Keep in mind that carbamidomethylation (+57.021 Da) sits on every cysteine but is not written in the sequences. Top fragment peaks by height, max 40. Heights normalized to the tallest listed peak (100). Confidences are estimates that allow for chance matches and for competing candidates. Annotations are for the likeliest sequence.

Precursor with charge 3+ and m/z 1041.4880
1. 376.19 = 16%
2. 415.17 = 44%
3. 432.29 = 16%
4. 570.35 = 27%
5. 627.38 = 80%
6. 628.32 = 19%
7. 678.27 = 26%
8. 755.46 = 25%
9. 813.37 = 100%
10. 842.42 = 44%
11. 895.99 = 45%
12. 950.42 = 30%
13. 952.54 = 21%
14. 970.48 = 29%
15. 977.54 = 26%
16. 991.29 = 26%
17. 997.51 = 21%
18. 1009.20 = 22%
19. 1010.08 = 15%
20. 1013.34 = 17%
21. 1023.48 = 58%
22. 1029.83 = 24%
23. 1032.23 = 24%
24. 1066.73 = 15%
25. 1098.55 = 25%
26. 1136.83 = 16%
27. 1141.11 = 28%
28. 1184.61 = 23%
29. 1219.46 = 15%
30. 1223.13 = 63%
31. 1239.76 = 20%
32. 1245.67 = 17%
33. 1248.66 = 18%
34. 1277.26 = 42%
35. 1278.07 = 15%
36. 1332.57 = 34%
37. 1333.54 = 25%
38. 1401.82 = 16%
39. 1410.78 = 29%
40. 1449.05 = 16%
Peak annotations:
y6	627.38
y23++	1223.13
y17++	895.99
y8	842.42
b23++	1277.26
b11	1332.57
y9	970.48
b26++	1410.78
b20++	1141.11
y5	570.35
b8	991.29
b5	678.27
y7	755.46
b11 isotope	1333.54
y10	1098.55
b21++	1184.61
y18++ or y9-H2O	952.54
b22-H2O++	1239.76
y6 isotope	628.32
b22++	1248.66
b18++	1013.34
y11	1245.67
b26-H2O++	1401.82
b10	1219.46
y20++	1066.73
Best hit: IFQCEPSENNLGSENSAFQQSQGPAVQR, strong
Mods: only the fixed ones
Monoisotopic mass: 3121.4159 Da
Mass error: +8.4 ppm
Intensity explained: 62%
Cleavages seen: 12 of 27
Cleavage: one end was not made by the enzyme
Order not fixed by the main ion series: I1-E5, P6-E8, G12-A17, P24-V26, Q27-R28

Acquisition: Mass spectrometer: Orbitrap Fusion ETD. Fragmentation method: CID. Fragments were measured at unit resolution, so match them within 0.5 m/z. Source: synthetic peptides.